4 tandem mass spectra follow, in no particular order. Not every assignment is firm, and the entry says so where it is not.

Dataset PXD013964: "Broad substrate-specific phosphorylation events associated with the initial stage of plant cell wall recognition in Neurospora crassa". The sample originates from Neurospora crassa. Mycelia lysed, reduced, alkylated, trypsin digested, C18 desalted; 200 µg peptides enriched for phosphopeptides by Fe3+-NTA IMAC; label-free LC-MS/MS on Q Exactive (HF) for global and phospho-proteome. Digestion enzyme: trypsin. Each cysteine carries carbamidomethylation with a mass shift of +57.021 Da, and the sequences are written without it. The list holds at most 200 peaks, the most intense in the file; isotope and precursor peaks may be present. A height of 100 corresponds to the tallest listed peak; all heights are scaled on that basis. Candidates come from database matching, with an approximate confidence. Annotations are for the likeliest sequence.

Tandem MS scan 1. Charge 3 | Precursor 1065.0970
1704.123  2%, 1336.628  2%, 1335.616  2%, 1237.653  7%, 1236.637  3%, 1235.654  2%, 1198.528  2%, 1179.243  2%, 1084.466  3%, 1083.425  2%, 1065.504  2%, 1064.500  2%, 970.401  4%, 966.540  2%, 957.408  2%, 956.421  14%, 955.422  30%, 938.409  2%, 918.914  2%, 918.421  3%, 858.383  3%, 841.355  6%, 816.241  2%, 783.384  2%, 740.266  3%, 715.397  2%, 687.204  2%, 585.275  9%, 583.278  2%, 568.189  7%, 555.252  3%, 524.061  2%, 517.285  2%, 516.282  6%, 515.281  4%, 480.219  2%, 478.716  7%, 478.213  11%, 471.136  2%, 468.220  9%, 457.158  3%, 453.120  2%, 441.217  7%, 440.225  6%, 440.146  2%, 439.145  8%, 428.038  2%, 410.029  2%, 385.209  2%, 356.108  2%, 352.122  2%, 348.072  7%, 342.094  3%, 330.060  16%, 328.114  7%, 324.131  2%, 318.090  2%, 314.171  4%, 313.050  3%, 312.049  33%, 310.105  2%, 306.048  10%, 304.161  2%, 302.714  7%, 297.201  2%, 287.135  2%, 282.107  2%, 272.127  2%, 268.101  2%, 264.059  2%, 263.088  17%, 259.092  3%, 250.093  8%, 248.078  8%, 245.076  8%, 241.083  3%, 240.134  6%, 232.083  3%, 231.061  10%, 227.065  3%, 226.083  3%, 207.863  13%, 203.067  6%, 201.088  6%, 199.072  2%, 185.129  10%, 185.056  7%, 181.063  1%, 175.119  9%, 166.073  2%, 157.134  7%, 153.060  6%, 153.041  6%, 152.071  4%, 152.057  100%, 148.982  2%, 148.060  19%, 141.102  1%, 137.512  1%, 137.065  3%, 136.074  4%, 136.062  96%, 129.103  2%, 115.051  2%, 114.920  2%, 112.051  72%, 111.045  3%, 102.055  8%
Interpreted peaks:
* 175.119 = y1 +R
* 304.161 = y2 +E
* 441.217 = y3 +H
* 585.275 = y5 +GS
* 955.422 = y9
* 478.213 = y9^2+
* 1084.466 = y10 +E
* 287.135 = y2-NH3
* 841.355 = y8-NH3
* 938.409 = y9-NH3
* 1083.425 = y25-NH3^2+
* 468.220 = b7-H3PO4
* 555.252 = b8-H3PO4
* 102.055 = imm(E)
* 478.716 = y9^2+ isotope
* 956.421 = y9 isotope
Peptide matches: {"AGGGGS(ph)VSGSGVGGPGSAAGGGDGGGSNEPGSEGSHER as its M+1 isotope": 0.35, "AGGGGSVSGSGVGGPGSAAGGGDGGGS(ph)NEPGSEGSHER as its M+1 isotope": 0.20, "AGGGGSVS(ph)GSGVGGPGSAAGGGDGGGSNEPGSEGSHER as its M+1 isotope": 0.15, "AGGGGSVSGSGVGGPGS(ph)AAGGGDGGGSNEPGSEGSHER as its M+1 isotope": 0.10, "none of these": 0.20}
Localization is not certain.

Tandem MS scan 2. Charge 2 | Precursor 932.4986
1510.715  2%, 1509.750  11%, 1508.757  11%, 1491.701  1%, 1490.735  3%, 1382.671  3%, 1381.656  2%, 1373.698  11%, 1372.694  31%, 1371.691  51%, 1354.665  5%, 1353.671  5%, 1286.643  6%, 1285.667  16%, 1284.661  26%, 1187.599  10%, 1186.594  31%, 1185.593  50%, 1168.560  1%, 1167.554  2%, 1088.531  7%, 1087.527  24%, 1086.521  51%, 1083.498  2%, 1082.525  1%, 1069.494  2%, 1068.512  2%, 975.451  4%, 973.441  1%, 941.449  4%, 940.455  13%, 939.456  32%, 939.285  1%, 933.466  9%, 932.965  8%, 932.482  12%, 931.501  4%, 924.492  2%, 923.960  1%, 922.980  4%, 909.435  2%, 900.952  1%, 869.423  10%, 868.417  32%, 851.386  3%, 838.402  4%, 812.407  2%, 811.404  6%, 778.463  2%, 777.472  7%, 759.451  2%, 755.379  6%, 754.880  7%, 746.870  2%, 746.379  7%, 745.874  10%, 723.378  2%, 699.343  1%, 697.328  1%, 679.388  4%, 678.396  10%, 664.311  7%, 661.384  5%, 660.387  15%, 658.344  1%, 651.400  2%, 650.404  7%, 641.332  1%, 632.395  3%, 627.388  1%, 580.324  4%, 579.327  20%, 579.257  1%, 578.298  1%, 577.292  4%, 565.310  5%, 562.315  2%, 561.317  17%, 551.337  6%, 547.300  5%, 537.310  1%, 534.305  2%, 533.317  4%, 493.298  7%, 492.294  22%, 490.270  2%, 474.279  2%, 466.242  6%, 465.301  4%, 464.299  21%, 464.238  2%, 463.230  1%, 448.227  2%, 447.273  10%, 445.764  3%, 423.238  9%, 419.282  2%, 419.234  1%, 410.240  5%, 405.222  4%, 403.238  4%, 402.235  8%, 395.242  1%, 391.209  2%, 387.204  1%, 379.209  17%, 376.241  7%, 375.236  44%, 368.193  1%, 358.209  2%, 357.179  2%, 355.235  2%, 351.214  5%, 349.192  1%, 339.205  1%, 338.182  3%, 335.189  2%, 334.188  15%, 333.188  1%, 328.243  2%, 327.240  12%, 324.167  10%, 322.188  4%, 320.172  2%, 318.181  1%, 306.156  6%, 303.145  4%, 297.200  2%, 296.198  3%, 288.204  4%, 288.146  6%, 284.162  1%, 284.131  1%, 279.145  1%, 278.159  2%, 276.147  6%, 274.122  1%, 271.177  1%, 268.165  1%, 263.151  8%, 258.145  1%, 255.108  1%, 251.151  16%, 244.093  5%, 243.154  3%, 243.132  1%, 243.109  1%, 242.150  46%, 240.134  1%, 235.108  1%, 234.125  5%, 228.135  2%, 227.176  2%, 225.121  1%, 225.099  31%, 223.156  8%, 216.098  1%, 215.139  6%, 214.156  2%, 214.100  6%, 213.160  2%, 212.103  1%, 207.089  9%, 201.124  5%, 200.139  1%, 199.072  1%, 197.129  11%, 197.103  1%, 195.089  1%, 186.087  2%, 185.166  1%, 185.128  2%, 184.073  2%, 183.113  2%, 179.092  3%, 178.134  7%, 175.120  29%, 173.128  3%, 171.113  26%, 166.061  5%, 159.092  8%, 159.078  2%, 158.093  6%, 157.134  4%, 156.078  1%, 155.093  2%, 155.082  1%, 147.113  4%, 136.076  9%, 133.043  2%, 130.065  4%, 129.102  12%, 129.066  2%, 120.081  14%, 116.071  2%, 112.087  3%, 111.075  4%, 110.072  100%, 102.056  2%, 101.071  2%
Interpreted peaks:
* 175.120 = y1 +R
* 288.204 = y2 +L
* 375.236 = y3 +S
* 577.292 = y5 +SD
* 811.404 = y7 +FS
* 868.417 = y8 +G
* 939.456 = y9 +A
* 1086.521 = y10 +F
* 1185.593 = y11 +V
* 1284.661 = y12 +V
* 1371.691 = y13 +S
* 1508.757 = y14 +H
* 754.880 = y14^2+
* 171.113 = b2 +IG
* 242.150 = b3 +A
* 355.235 = b4 +I
* 492.294 = b5 +H
* 579.327 = b6 +S
* 678.396 = b7 +V
* 158.093 = y1-NH3
* 271.177 = y2-NH3
* 358.209 = y3-NH3
* 851.386 = y8-NH3
* 1068.512 = y10-H2O
* 1069.494 = y10-NH3
* 1353.671 = y13-H2O
* 1490.735 = y14-H2O
* 745.874 = y14-H2O^2+
* 474.279 = b5-H2O
* 561.317 = b6-H2O
* 660.387 = b7-H2O
* 759.451 = b8-H2O
* 214.156 = a3
* 327.240 = a4
* 464.299 = a5
* 650.404 = a7
* 922.980 = p-H2O^2+
* 101.071 = int(GA-CO)
* 129.066 = int(GA)
* 157.134 = int(AI-CO)
* 173.128 = int(SL-CO)
* 183.113 = int(SL-H2O)
* 185.128 = int(AI)
* 197.103 = int(HS-CO)
* 201.124 = int(SL)
* 207.089 = int(HS-H2O)
* 223.156 = int(IH-CO)
* 225.099 = int(HS)
* 235.108 = int(FS)
* 251.151 = int(IH)
* 306.156 = int(HSV-H2O)
* 318.181 = int(VFA)
* 320.172 = int(IHS-H2O)
* 322.188 = int(AIH)
* 324.167 = int(HSV)
* 338.182 = int(IHS)
* 379.209 = int(GAIH)
* 423.238 = int(HSVV)
* 110.072 = imm(H)
* 112.087 = imm(R-NH3)
* 120.081 = imm(F)
* 111.075 = imm(H) isotope
* 243.154 = b3 isotope
* 328.243 = a4 isotope
* 376.241 = y3 isotope
* 465.301 = a5 isotope
* 493.298 = b5 isotope
* 562.315 = b6-H2O isotope
* 578.298 = y5 isotope
* 746.379 = y14-H2O^2+ isotope
* 755.379 = y14^2+ isotope
* 812.407 = y7 isotope
* 869.423 = y8 isotope
* 940.455 = y9 isotope
* 1087.527 = y10 isotope
* 1088.531 = y10 2nd isotope
* 1186.594 = y11 isotope
* 1187.599 = y11 2nd isotope
* 1285.667 = y12 isotope
* 1354.665 = y13-H2O isotope
* 1372.694 = y13 isotope
* 1373.698 = y13 2nd isotope
* 1509.750 = y14 isotope
Peptide matches: {"IGAIHSVVFAGFSSDSLR as its M+1 isotope": 0.99}
Explained intensity: 73%; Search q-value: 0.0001; Taxon: Neurospora crassa

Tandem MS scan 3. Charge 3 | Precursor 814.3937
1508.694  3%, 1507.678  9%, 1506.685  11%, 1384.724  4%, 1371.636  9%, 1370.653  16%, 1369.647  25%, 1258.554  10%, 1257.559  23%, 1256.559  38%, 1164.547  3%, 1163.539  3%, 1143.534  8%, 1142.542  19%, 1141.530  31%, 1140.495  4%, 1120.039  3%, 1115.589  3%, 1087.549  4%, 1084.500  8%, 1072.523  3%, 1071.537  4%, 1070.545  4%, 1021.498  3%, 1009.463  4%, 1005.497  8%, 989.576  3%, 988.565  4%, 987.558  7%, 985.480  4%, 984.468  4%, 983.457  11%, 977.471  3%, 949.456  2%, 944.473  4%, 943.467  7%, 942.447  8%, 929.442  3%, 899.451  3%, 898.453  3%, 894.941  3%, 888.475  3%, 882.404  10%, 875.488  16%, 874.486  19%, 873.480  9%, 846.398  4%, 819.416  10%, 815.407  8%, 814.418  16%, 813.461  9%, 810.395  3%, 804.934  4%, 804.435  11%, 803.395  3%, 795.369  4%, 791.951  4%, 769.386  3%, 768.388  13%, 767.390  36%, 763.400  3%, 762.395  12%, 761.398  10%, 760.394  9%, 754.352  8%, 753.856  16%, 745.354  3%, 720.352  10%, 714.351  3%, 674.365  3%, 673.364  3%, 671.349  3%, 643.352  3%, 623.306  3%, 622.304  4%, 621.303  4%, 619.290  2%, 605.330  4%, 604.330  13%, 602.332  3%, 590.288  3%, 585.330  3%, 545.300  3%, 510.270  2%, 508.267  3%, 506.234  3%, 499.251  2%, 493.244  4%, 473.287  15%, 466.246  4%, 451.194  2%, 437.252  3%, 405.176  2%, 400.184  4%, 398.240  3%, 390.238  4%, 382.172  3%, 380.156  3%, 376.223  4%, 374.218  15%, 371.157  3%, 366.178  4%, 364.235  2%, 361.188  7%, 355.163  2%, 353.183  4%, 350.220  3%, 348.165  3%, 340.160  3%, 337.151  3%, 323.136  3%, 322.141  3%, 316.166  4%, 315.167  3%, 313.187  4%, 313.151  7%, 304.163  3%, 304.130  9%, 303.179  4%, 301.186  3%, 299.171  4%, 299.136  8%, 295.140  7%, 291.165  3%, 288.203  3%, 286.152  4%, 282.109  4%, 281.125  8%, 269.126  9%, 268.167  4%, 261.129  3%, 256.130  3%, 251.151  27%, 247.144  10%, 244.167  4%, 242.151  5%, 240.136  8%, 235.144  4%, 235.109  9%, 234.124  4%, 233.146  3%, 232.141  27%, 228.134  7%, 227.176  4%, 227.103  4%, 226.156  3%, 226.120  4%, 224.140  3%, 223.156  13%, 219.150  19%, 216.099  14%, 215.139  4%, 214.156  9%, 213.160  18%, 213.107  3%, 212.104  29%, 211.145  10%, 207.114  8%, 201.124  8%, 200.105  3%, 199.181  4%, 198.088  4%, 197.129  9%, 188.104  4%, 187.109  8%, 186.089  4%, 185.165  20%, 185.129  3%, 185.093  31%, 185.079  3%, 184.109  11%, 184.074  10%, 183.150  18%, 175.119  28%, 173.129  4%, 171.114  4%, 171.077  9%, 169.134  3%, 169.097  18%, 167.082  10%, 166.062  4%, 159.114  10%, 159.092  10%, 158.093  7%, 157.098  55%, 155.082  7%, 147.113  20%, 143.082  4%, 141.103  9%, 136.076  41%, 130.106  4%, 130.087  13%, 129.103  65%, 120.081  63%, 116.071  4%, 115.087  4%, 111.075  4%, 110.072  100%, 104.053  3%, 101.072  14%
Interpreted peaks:
* 175.119 = y1 +R
* 303.179 = y2 +Q
* 374.218 = y3 +A
* 473.287 = y4 +V
* 604.330 = y5 +M
* 767.390 = y6 +Y
* 882.404 = y7 +D
* 983.457 = y8 +T
* 1084.500 = y9 +T
* 1141.530 = y10 +G
* 1256.559 = y11 +D
* 1369.647 = y12 +L
* 1506.685 = y13 +H
* 753.856 = y13^2+
* 810.395 = y14^2+ +L
* 714.351 = y19^3+
* 185.093 = b2 +SP
* 299.136 = b3 +N
* 400.184 = b4 +T
* 1070.545 = b10
* 158.093 = y1-NH3
* 286.152 = y2-NH3
* 745.354 = y13-NH3^2+
* 894.941 = y16-NH3^2+
* 167.082 = b2-H2O
* 281.125 = b3-H2O
* 282.109 = b3-NH3
* 382.172 = b4-H2O
* 720.352 = b14-NH3^2+
* 157.098 = a2
* 159.114 = int(SV-CO)
* 169.097 = int(SV-H2O)
* 171.114 = int(VA)
* 184.109 = int(PN-CO)
* 185.165 = int(VL-CO)
* 187.109 = int(SV)
* 188.104 = int(NT-CO)
* 198.088 = int(NT-H2O)
* 200.105 = int(AQ)
* 207.114 = int(SF-CO)
* 212.104 = int(PN)
* 213.160 = int(VL)
* 216.099 = int(NT)
* 223.156 = int(LH-CO)
* 235.109 = int(SF)
* 251.151 = int(LH)
* 295.140 = int(PNT-H2O)
* 299.171 = int(VAQ)
* 304.130 = int(SFS-H2O)
* 313.151 = int(PNT)
* 322.141 = int(SFS)
* 350.220 = int(VLH)
* 364.235 = int(LHL)
* 366.178 = int(HLD)
* 437.252 = int(SVLH)
* 101.072 = imm(Q)
* 104.053 = imm(M)
* 110.072 = imm(H)
* 120.081 = imm(F)
* 136.076 = imm(Y)
* 111.075 = imm(H) isotope
* 213.107 = int(PN) isotope
* 605.330 = y5 isotope
* 754.352 = y13^2+ isotope
* 768.388 = y6 isotope
* 769.386 = y6 2nd isotope
* 984.468 = y8 isotope
* 985.480 = y8 2nd isotope
* 1142.542 = y10 isotope
* 1257.559 = y11 isotope
* 1258.554 = y11 2nd isotope
* 1370.653 = y12 isotope
* 1507.678 = y13 isotope
* 1508.694 = y13 2nd isotope
Peptide matches: {"SPNTSFSVLHLDGTTDYMVAQR as its M+2 isotope": 0.99}
Explained intensity: 57%; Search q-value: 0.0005; Taxon: Neurospora crassa

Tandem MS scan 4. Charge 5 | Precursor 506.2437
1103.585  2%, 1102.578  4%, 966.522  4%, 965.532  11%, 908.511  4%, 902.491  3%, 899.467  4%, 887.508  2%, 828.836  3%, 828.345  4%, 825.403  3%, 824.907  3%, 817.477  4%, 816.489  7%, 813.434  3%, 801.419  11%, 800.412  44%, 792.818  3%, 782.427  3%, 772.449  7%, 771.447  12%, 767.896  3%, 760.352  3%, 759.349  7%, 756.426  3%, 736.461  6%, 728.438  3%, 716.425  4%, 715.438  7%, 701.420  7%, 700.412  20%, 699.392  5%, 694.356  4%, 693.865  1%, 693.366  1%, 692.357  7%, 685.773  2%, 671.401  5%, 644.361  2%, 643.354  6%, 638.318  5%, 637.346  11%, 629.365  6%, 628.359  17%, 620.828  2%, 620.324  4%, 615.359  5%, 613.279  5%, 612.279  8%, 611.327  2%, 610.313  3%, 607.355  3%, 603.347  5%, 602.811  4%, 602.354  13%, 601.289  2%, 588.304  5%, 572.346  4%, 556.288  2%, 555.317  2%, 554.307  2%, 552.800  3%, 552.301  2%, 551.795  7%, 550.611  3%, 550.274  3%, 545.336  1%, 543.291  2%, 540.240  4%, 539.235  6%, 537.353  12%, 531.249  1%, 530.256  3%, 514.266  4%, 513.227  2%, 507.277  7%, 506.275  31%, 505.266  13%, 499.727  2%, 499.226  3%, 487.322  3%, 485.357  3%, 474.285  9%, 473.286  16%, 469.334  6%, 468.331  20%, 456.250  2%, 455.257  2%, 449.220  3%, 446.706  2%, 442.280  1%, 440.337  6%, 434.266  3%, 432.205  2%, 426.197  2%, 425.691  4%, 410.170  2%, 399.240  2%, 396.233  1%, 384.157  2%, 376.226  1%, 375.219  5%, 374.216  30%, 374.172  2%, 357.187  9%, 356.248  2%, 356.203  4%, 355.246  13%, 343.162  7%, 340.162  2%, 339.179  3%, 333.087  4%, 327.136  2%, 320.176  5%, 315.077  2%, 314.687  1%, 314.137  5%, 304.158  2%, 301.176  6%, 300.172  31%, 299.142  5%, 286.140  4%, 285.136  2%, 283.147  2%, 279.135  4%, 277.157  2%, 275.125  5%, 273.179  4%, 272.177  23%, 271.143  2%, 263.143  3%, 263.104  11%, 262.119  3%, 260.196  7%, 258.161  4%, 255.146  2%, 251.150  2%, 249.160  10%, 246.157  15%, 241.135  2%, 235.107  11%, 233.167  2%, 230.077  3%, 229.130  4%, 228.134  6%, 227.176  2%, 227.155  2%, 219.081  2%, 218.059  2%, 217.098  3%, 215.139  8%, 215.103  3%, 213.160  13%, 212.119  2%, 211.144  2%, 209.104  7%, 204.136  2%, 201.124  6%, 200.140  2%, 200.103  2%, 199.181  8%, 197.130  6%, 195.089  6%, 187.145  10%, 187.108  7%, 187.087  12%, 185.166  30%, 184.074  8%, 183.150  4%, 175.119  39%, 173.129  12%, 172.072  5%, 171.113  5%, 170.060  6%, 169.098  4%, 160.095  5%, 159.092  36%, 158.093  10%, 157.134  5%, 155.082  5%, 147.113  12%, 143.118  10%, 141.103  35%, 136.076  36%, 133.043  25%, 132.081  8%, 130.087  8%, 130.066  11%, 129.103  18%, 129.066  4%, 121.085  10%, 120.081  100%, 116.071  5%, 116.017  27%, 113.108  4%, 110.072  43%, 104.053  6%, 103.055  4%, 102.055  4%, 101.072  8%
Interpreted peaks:
* 175.119 = y1 +R
* 246.157 = y2 +A
* 374.216 = y3 +Q
* 473.286 = y4 +V
* 572.346 = y5 +V
* 700.412 = y7 +GA
* 771.447 = y8 +A
* 908.511 = y9 +H
* 965.532 = y10 +G
* 1102.578 = y11 +H
* 551.795 = y11^2+
* 620.324 = y12^2+ +H
* 693.865 = y13^2+ +F
* 824.907 = y15^2+ +DF
* 550.274 = y15^3+
* 300.172 = b2 +LW
* 399.240 = b3 +V
* 514.266 = b4 +D
* 158.093 = y1-NH3
* 229.130 = y2-NH3
* 356.203 = y3-H2O
* 357.187 = y3-NH3
* 456.250 = y4-NH3
* 543.291 = y11-NH3^2+
* 272.177 = a2
* 200.103 = int(AGA)
* 228.134 = int(GAV)
* 333.087 = int(DGC)
* 410.170 = int(FDF)
* 432.205 = int(FFH)
* 101.072 = imm(Q)
* 110.072 = imm(H)
* 120.081 = imm(F)
* 133.043 = imm(C(cam))
* 159.092 = imm(W)
* 121.085 = imm(F) isotope
* 160.095 = imm(W) isotope
* 273.179 = a2 isotope
* 301.176 = b2 isotope
* 375.219 = y3 isotope
* 376.226 = y3 2nd isotope
* 474.285 = y4 isotope
* 550.611 = y15^3+ isotope
* 552.301 = y11^2+ isotope
* 620.828 = y12^2+ isotope
* 701.420 = y7 isotope
* 772.449 = y8 isotope
* 825.403 = y15^2+ isotope
* 1103.585 = y11 isotope
Peptide matches: {"LWVDGCFDFFHHGHAGAVVQAR as its M+1 isotope": 0.99}
Explained intensity: 38%; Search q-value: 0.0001; Taxon: Neurospora crassa